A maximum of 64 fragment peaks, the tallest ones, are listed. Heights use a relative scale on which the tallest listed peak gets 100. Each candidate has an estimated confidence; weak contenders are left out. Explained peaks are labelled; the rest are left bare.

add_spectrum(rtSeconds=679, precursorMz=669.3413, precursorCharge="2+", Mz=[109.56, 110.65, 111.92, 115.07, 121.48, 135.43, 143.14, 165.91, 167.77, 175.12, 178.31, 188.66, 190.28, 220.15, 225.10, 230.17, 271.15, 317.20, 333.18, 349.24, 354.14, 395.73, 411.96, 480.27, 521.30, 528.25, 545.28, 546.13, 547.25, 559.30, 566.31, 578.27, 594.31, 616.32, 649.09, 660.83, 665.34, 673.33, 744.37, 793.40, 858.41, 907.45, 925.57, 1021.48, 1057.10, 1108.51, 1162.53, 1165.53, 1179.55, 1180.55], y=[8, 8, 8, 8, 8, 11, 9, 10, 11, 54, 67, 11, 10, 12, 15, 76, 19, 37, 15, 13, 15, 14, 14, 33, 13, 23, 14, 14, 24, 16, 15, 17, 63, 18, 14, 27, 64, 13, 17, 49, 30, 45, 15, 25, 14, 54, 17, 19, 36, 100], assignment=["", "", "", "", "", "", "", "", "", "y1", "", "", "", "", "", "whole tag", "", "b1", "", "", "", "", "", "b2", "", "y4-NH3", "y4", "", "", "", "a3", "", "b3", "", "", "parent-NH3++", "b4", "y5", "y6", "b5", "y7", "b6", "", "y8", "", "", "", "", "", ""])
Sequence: [+229.1629]-SYNAQNQQR (prob. 0.99)
Formula: C52[13C]4H89N18[15N]O19; Calculated mass: 1336.6687 Da; Error: -0.5 ppm; Share of listed intensity explained: 47%; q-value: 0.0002; Protein match: Cell surface A33 antigen (Gpa33, Q9JKA5); Residues: 177-185; Protein's organism: Mus musculus; Observed mass: 1336.668 Da; Stretches of unproven order: none

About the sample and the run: Species: Mus musculus. Sample details: material: jejunal tissue. Digestion was done with trypsin. Instrument = Orbitrap Fusion Lumos; fragmentation = HCD.